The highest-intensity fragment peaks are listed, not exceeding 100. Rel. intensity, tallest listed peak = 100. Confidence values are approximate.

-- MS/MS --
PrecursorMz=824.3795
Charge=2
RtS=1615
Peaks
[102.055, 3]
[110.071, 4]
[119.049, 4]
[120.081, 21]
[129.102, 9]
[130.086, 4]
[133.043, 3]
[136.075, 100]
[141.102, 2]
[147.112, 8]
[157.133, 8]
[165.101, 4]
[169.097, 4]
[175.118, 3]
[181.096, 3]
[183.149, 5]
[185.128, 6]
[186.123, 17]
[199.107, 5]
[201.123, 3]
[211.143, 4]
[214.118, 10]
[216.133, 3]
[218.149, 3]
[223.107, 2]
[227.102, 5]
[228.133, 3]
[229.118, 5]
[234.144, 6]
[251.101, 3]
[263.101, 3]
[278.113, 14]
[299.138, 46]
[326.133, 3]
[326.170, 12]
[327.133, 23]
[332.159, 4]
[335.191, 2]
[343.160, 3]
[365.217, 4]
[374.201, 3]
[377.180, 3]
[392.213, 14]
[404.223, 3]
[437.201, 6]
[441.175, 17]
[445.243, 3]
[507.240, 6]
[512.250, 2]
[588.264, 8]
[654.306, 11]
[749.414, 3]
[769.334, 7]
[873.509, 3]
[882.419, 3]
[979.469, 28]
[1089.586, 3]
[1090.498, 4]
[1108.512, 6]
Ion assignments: 102.055: imm(E), 120.081: imm(F), 129.102: y1-H2O, 130.086: y1-NH3, 136.075: imm(Y), 147.112: y1, 183.149: PL-CO internal, 186.123: NV-CO internal, 199.107: EP-CO internal, 201.123: VE-CO internal, 211.143: PL internal, 214.118: NV internal, 216.133: y2-H2O, 227.102: EP internal, 229.118: VE internal, 234.144: y2, 263.101: DF internal, 278.113: YN internal, 299.138: a2, 326.170: VEP internal, 327.133: b2, 335.191: y3, 343.160: NVE internal, 374.201: y4-H2O, 377.180: YNV internal, 392.213: y4, 441.175: b3, 507.240: y5, 588.264: PLDFD internal, 654.306: y6, 769.334: y7, 882.419: y8, 979.469: y9, 1090.498: y10-H2O, 1108.512: y10
Top candidate: YYNVEPLDFDGTSK (0.99)
Formula: C75H106N16O26; Theoretical neutral mass: 1646.7464 Da; Share of listed intensity explained: 83%; Cleavages seen: 12 of 13; Source protein: Beta-hexosaminidase (HEXB, F6VE62); Protein positions: 444-457; Protein's organism: Equus caballus; Order taken from the database: none

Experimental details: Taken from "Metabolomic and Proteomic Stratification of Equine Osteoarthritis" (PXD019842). The sample was obtained from Equus caballus. Recorded for this sample: material: synovial fluid; extract: ProteoMiner depleted. The protease used was trypsin. Acquired on Q Exactive.